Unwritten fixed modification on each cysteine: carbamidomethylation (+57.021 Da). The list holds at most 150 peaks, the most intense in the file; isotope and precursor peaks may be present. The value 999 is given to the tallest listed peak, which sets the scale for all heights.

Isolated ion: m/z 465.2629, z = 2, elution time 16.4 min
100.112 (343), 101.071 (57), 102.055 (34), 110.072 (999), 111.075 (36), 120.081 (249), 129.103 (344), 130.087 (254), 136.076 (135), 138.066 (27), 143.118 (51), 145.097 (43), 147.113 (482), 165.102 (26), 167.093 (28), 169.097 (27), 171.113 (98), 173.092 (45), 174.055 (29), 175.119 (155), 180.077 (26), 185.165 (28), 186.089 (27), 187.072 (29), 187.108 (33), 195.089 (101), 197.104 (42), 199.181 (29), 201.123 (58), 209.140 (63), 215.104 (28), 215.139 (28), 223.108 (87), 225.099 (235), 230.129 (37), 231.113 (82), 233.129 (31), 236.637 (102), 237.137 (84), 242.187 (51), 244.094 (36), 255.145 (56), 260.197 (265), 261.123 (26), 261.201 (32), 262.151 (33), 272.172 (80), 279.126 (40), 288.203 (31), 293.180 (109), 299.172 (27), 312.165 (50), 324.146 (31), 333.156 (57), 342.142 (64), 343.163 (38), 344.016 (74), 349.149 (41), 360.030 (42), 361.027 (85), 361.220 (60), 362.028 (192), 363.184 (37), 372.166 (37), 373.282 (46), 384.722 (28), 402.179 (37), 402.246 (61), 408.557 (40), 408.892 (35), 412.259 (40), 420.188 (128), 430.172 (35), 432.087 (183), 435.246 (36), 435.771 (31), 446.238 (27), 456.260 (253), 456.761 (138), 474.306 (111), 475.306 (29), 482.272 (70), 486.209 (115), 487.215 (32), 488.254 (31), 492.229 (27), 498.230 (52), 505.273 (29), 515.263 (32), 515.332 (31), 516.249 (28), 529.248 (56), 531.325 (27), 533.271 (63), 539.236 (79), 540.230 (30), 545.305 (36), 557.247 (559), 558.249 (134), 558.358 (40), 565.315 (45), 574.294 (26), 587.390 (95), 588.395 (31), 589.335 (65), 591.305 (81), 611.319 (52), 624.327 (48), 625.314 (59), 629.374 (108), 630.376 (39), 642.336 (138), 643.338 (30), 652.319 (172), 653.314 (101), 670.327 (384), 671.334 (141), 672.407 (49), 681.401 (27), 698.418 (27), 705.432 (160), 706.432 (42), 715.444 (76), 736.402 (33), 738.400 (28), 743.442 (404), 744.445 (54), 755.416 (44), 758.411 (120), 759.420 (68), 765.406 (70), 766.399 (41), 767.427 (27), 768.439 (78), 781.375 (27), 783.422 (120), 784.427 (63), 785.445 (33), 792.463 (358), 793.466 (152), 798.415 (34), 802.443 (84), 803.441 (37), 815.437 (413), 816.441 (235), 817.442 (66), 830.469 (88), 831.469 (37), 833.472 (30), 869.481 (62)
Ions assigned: 147.113: y1 +K; 260.197: y2 +L; 373.282: y3 +L; 558.358: y5 +NA; 705.432: y6 +F; 792.463: y7 +S; 225.099: b2 +HS; 372.166: b3 +F; 486.209: b4 +N; 557.247: b5 +A; 279.126: b5^2; 670.327: b6 +L; 783.422: b7 +L; 129.103: y1-18; 130.087: y1-17; 242.187: y2-18; 539.236: b5-18; 652.319: b6-18; 765.406: b7-18; 197.104: a2; 642.336: a6; 755.416: a7; 456.260: p-18^2; 186.089: int. NA; 299.172: int. NAL; 333.156: int. FNA; 349.149: int. SFN; 412.259: int. NALL; 420.188: int. SFNA; 446.238: int. FNAL; 110.072: imm(H); 120.081: imm(F); 111.075: imm(H) 13C; 261.201: y2 13C; 456.761: p-18^2 13C; 487.215: b4 13C; 558.249: b5 13C; 643.338: a6 13C; 671.334: b6 13C; 706.432: y6 13C; 784.427: b7 13C; 793.466: y7 13C
First choice: HSFNALLK (confident)
Mods: none
Formula: C43H68N12O11
Mass error: -1.9 ppm
Intensity explained: 49%
Protein match: DNA polymerase III subunit gamma/tau (dnaX, Q9KT51)
Protein positions: 134-141
Species: Vibrio cholerae
Residues whose order the peaks leave open: none

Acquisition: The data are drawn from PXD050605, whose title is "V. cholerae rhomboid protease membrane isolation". The material is from Vibrio cholerae O1 biovar El Tor str. N16961. The peptides result from digestion with trypsin. The experiment used Orbitrap Fusion Lumos as its mass spectrometer.